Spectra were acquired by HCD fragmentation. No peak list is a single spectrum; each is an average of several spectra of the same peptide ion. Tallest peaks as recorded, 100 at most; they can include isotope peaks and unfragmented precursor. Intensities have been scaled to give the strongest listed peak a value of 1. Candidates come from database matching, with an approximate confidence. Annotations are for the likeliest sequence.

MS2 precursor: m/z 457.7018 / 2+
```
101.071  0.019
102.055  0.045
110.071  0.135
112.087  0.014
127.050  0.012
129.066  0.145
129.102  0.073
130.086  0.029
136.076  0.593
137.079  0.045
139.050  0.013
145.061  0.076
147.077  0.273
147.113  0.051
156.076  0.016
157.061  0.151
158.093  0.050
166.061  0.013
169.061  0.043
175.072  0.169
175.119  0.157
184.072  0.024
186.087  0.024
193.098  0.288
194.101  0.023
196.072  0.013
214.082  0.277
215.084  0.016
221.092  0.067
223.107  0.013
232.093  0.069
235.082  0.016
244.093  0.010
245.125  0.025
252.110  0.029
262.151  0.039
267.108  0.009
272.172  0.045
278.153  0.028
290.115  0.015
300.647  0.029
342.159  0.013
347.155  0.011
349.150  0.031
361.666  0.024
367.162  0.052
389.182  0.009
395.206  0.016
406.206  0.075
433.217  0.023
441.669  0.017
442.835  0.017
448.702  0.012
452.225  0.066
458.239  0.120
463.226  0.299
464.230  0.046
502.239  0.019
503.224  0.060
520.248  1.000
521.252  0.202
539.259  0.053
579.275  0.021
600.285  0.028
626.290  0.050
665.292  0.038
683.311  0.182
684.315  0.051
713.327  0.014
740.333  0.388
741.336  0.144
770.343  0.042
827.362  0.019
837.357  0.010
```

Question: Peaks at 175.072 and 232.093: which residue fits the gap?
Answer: The spacing of 57.021 matches glycine (G), whose residue mass is 57.021.

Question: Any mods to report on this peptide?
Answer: No reportable modification.

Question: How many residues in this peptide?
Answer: The peptide is 10 residues long.

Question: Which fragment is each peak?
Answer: 520.248 [y6] | 136.076 [imm(Y)] | 740.333 [y8] | 463.226 [y5] | 193.098 [internal-GY-CO] | 214.082 [b3-H2O] | 147.077 [a2] | 521.252 [y6 iso1] | 683.311 [y7] | 175.072 [b2] | 175.119 [y1] | 157.061 [b2-H2O] | 741.336 [y8 iso1] | 145.061 [internal-SG] | 406.206 [y4] | 232.093 [b3] | 221.092 [internal-GY] | 503.224 [y6-NH3] | 684.315 [y7 iso1] | 158.093 [y1-NH3] | 464.230 [y5 iso1] | 137.079 [imm(Y) iso1] | 262.151 [y2] | 245.125 [y2-NH3] | 361.666 [y8-H2O(2+)] | 194.101 [internal-GY-CO iso1] | 502.239 [y6-H2O] | 827.362 [y9] | 215.084 [b3-H2O iso1] | 112.087 [imm(R-NH3)] | 342.159 [y7(2+)] | 127.050 [internal-SG-H2O] | 448.702 [p-H2O(2+)] | 389.182 [y4-NH3]

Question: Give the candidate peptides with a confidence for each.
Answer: SSGYGGGSSR
How sure: 99%

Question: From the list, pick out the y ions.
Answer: y1, y2, y4, y5, y6, y7, y8 and y9.

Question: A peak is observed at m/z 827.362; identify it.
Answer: Peak at m/z 827.362, assigned y9: the last 9 residues (SGYGGGSSR), charge 1+.

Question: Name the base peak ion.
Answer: m/z 520.248 is y6: the last 6 residues (GGGSSR), charge 1+.

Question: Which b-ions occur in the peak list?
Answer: b2 and b3.